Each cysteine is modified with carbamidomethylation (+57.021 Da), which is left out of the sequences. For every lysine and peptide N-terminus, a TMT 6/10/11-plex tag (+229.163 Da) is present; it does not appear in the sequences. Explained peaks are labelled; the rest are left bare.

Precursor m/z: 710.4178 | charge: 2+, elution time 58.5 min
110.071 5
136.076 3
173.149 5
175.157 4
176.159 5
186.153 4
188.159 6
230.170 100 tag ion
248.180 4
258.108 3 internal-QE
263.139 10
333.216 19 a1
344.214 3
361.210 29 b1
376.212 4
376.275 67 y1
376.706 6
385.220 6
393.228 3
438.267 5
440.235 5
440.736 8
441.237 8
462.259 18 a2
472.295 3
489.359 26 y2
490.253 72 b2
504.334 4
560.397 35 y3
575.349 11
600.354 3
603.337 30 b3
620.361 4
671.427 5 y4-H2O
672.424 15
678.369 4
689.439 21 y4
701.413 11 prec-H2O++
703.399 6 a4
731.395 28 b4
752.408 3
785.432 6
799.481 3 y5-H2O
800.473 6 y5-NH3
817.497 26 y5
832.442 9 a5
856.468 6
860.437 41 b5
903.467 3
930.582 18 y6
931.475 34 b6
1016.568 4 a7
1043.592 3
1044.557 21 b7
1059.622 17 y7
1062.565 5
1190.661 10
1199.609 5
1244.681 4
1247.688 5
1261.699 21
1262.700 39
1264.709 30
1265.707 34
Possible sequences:
#1 MEIQEAIK [very strong]
Chemical formula: C57[13C]8H112N12[15N]2O18S; Error: +0.1 ppm; Explained intensity: 67%; Backbone bonds with an ion: 7 of 7; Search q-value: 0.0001; Measured neutral mass: 1418.821 Da; Order not shown by the fragments: none

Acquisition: The study covers Homo sapiens and Mus musculus. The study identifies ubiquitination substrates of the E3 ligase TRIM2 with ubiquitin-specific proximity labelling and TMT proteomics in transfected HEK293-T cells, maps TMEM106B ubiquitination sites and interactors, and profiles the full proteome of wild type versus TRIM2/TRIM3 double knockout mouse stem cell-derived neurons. Conditions of this sample: method: TMT isobaric labelling, high pH reversed-phase fractionation, nanoLC-MS/MS DDA; fraction: fraction 11. For digestion, trypsin was used. Fragmentation: HCD.